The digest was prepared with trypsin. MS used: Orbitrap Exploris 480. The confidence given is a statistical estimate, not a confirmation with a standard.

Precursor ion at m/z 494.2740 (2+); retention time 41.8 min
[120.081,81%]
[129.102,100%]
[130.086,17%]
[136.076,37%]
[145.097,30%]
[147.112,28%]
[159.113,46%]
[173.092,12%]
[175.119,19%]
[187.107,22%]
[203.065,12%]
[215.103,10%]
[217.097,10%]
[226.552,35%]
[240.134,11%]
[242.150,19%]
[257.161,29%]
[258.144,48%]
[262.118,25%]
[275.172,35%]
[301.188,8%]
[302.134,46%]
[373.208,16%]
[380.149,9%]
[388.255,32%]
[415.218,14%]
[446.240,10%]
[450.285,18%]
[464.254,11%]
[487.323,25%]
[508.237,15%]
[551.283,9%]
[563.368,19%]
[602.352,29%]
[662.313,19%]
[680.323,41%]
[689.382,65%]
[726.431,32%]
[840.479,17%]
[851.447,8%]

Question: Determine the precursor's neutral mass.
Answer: Neutral mass = 2 × (m/z − 1.00728) = 986.533 Da.

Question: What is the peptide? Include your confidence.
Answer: FNYIFKR
Match confidence: 99%

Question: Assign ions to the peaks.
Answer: immonium F (120.081), immonium Y (136.076), y5 (726.431), b2 (262.118), y4 (563.368), y1 (175.119), y3 (450.285), y6 (840.479)
Probable second peptide in the scan: TAKYSEISDVIQK [z=3] - y1 (147.112), b2 (173.092), y2 (275.172), b3 (301.188), y3 (388.255), b4 (464.254), y4 (487.323), b5 (551.283), y5 (602.352), b6 (680.323), y6 (689.382)